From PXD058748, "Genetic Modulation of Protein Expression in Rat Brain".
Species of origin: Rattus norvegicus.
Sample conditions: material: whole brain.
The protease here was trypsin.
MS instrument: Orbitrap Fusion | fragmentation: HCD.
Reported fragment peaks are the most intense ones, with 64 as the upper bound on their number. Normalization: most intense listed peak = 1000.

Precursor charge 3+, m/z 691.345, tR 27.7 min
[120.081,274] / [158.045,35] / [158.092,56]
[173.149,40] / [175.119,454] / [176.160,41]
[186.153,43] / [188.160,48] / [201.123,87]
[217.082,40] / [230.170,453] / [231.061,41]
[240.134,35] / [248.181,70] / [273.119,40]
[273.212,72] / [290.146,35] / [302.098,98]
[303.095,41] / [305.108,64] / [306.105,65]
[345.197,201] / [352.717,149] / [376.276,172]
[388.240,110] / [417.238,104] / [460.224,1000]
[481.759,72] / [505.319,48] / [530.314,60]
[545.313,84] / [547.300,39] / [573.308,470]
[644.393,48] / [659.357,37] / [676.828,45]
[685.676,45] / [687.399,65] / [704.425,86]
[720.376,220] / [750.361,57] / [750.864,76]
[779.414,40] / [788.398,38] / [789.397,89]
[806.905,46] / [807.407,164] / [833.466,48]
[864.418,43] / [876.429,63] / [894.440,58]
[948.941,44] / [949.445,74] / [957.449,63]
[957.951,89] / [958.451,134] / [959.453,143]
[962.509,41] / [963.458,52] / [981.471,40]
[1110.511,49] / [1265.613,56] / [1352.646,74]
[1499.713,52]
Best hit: (tmt)-DDIFSSSEEEGK(tmt)DR [near certain, 99%]
PTMs: a TMT 6/10/11-plex tag on the N-terminus and a TMT 6/10/11-plex tag on K12 | Intensity explained: 73% | Cleavages seen: 12 of 13 | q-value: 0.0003 | From protein: Emerin (Emd, Q63190) | Position in protein: 138-151
Peak identities:
[120.081,274] "Imm-F" / [158.045,35] "none" / [158.092,56] "y1-NH3"
[173.149,40] "none" / [175.119,454] "y1" / [176.160,41] "none"
[186.153,43] "none" / [188.160,48] "none" / [201.123,87] "none"
[217.082,40] "internal SE" / [230.170,453] "tag ion" / [231.061,41] "none"
[240.134,35] "none" / [248.181,70] "none" / [273.119,40] "y2-NH3"
[273.212,72] "none" / [290.146,35] "y2" / [302.098,98] "none"
[303.095,41] "none" / [305.108,64] "none" / [306.105,65] "none"
[345.197,201] "b1" / [352.717,149] "y4++" / [376.276,172] "none"
[388.240,110] "none" / [417.238,104] "y5++" / [460.224,1000] "b2"
[481.759,72] "y6++" / [505.319,48] "none" / [530.314,60] "internal GK(tmt)D"
[545.313,84] "a3" / [547.300,39] "none" / [573.308,470] "b3"
[644.393,48] "none" / [659.357,37] "internal EGK(tmt)D" / [676.828,45] "y10++"
[685.676,45] "none" / [687.399,65] "y4-NH3" / [704.425,86] "y4"
[720.376,220] "b4" / [750.361,57] "y11++" / [750.864,76] "y11++ isotope"
[779.414,40] "a5" / [788.398,38] "none" / [789.397,89] "b5-H2O"
[806.905,46] "y12++" / [807.407,164] "b5" / [833.466,48] "y5"
[864.418,43] "y13++" / [876.429,63] "b6-H2O" / [894.440,58] "b6"
[948.941,44] "none" / [949.445,74] "none" / [957.449,63] "none"
[957.951,89] "none" / [958.451,134] "none" / [959.453,143] "none"
[962.509,41] "y6" / [963.458,52] "b7-H2O" / [981.471,40] "b7"
[1110.511,49] "b8" / [1265.613,56] "y9" / [1352.646,74] "y10"
[1499.713,52] "y11"